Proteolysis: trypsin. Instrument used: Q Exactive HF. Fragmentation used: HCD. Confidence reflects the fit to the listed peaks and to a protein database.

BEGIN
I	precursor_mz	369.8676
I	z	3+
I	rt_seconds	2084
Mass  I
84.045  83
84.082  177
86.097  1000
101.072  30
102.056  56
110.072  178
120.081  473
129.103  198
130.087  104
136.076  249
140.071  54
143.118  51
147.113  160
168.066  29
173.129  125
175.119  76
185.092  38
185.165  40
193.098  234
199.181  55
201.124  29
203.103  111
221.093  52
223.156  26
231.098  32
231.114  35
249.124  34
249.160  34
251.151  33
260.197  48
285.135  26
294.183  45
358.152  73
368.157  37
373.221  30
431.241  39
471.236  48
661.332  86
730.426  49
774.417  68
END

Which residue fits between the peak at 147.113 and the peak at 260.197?
The spacing of 113.084 matches leucine or isoleucine (L/I), whose residue mass is 113.084.

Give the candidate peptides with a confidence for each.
{"TEFGYHLIK": "confident, 99%"}

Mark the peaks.
  84.045 immonium E-18
  84.082 immonium K-17
  86.097 immonium L/I
  102.056 immonium E
  110.072 immonium H
  120.081 immonium F
  129.103 y1-18
  130.087 y1-17
  136.076 immonium Y
  147.113 y1
  193.098 int. GY-28
  203.103 a2
  221.093 int. GY
  223.156 int. HL-28
  231.098 b2
  251.151 int. HL
  260.197 y2
  358.152 int. GYH
  368.157 b6^2
  471.236 int. GYHL
  730.426 y6

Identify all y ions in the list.
y1, y2 and y6.

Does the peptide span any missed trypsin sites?
There are none.

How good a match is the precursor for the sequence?
Compared with the calculated m/z (369.8660), the error amounts to +4.4 ppm.